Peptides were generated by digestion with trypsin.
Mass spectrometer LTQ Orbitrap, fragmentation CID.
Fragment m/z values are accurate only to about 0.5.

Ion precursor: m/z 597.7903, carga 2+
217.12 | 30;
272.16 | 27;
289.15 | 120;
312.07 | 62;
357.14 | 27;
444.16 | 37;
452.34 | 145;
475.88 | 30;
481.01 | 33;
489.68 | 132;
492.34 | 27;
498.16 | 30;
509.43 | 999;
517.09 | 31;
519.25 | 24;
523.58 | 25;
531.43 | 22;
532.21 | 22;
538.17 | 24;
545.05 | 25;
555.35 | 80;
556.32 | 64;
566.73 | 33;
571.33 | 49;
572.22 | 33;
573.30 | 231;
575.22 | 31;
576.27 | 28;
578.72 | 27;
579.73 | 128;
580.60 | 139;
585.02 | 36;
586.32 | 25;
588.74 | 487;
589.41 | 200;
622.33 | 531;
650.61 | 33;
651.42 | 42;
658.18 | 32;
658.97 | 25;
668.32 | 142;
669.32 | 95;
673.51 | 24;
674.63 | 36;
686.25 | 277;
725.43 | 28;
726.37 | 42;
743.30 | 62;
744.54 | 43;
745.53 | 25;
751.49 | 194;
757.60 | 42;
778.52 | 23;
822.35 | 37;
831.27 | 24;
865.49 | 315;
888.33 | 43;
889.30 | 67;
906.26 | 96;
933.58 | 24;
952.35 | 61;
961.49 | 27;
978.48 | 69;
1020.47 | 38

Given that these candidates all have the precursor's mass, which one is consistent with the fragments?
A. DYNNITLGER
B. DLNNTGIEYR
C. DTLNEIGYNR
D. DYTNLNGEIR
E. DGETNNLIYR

(C)
How many b and y ions match? 2 for A, 2 for B, 16 for C, 3 for D and 3 for E.

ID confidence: 99%
Fragment annotation: 509.43 y4 | 622.33 y5 | 588.74 p-H2O(2+) | 865.49 y7 | 686.25 b6 | 573.30 b5 | 751.49 y6 | 452.34 y3 | 668.32 b6-H2O | 489.68 y8(2+) | 289.15 y2 | 906.26 b8 | 555.35 b5-H2O | 978.48 y8 | 889.30 b8-NH3 | 743.30 b7 | 888.33 b8-H2O | 726.37 b7-NH3 | 1020.47 b9 | 444.16 b4 | 217.12 b2 | 725.43 b7-H2O | 272.16 y2-NH3 | 961.49 y8-NH3